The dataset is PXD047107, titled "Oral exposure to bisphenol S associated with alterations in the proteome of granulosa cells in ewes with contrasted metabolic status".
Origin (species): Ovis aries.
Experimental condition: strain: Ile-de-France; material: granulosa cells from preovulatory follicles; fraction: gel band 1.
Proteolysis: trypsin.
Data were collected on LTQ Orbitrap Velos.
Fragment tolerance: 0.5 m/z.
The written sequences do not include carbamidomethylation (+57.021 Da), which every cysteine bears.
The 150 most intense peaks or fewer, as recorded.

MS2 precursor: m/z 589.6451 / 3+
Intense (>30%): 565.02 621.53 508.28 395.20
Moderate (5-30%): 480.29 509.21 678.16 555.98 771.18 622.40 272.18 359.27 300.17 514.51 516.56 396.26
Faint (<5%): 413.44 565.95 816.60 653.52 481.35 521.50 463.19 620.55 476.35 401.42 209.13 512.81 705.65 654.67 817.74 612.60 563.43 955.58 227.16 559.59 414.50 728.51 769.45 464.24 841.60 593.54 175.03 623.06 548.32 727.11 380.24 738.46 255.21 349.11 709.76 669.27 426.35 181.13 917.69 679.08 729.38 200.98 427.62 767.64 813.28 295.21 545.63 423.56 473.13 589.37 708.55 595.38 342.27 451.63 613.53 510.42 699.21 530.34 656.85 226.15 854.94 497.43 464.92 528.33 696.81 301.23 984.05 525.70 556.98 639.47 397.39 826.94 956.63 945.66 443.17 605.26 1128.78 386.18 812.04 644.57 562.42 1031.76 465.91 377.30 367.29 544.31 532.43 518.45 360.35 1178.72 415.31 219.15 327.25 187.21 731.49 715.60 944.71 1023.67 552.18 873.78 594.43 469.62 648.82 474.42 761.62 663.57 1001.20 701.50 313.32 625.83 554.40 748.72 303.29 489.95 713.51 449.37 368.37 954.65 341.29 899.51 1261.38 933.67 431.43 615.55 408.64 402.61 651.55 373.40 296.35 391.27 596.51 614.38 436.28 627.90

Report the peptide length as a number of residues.
Residue count: 14.

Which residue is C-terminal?
Arginine (R)

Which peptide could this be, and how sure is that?
EPWLLPSQYHDIIR (confidence 99%)

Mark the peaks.
mz,ion
401.42,y3
653.52,y5
816.60,y6
565.02,y9 2+
621.53,y10 2+
678.16,y11 2+
771.18,y12 2+
514.51,y12 3+
413.44,b3
476.35,b8 2+
555.98,y9-H2O 2+
209.13,b2-H2O
395.20,b3-H2O
396.26,b3-H2O iso1
402.61,y3 iso1
817.74,y6 iso1